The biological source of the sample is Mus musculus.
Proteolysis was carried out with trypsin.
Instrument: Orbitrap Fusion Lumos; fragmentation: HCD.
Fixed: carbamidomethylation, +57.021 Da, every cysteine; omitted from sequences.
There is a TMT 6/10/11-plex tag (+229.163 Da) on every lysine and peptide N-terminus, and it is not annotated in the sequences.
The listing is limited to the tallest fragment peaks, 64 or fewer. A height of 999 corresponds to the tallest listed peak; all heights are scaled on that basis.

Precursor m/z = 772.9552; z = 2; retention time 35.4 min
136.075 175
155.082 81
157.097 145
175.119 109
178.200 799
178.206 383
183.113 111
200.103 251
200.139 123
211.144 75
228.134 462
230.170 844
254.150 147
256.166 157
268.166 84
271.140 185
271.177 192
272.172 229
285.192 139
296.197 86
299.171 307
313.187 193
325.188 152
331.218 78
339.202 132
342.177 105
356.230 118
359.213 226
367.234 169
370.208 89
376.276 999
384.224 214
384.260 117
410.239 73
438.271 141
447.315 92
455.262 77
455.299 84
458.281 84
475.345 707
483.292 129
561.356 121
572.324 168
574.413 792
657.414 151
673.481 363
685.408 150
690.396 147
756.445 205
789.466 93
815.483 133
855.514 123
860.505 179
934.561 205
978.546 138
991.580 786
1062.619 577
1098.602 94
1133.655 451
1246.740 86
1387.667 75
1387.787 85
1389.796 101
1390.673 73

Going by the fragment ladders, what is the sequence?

Precursor (2+) at m/z 772.9552: neutral mass 1543.896 Da.

y ions in order from the C-terminus, measured from water plus a proton (19.018):
y1 376.276: +357.258 = K(+229.16)
y2 447.315: +71.039 = A
y3 561.356: +114.041 = N
y4 690.396: +129.040 = E
y5 789.466: +99.070 = V
y6 860.505: +71.039 = A
Interval from the last y ion to the full peptide (MH+): 684.40 = an unassigned stretch

b ladder (N-terminus first), start = proton (1.007):
b1 359.213: +358.206 = E with the terminal +229.16
b2 458.281: +99.068 = V
b3 572.324: +114.043 = N
b4 685.408: +113.084 = L/I
b5 756.445: +71.037 = A
b6 855.514: +99.069 = V
b8 1098.602: +243.088 = possibly D + Q, or E + N, or G + W (order not shown)
MH+ less water exceeds the last b ion by 428.29, corresponding to possibly A + K(+229.16) (order not shown)

This spectrum was matched to EVNLAVENAK, which has a computed mass of 1543.898 Da. These steps cannot tell L from I.

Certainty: 99%
Labelled peaks: cleaved tag at 230.170, a1 at 331.218, b1 at 359.213, y1 at 376.276, y2 at 447.315, b2 at 458.281, y3 at 561.356, b3 at 572.324, a4 at 657.414, b4 at 685.408, y4 at 690.396, b5 at 756.445, y5 at 789.466, b6 at 855.514, y6 at 860.505, b8 at 1098.602